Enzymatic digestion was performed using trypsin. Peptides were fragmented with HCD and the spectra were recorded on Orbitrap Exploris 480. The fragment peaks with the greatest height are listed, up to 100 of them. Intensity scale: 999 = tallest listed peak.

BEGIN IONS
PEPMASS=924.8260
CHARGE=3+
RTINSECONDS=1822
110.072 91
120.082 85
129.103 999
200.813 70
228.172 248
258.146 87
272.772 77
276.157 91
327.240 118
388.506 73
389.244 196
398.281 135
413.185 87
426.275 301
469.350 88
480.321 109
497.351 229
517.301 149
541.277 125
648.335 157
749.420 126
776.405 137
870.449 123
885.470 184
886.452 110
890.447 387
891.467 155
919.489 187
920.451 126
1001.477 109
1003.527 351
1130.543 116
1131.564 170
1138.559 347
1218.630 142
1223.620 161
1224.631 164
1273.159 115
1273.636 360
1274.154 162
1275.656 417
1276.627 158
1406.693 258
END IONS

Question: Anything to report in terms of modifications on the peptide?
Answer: No, none.

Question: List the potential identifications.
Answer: VKVGLPWEKDTLMGSQINQMQLEK
Certainty: 99%

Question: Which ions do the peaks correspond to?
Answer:
  129.103 y1-H2O
  1275.656 y11
  890.447 y7
  1003.527 y8
  1138.559 y19^2
  1406.693 y12
  228.172 b2
  497.351 b5
  389.244 y3
  885.470 b16^2
  1131.564 y9
  1223.620 y21^2
  648.335 y5
  517.301 y4
  1218.630 y10
  776.405 y6
  398.281 int. KVGL
  749.420 b13^2
  541.277 int. PWEK
  327.240 b3
  1273.159 y22^2
  480.321 b5-NH3
  276.157 y2
  469.350 a5
  413.185 int. PWE
  258.146 y2-H2O

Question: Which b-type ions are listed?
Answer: b2, b3, b5, b13 and b16.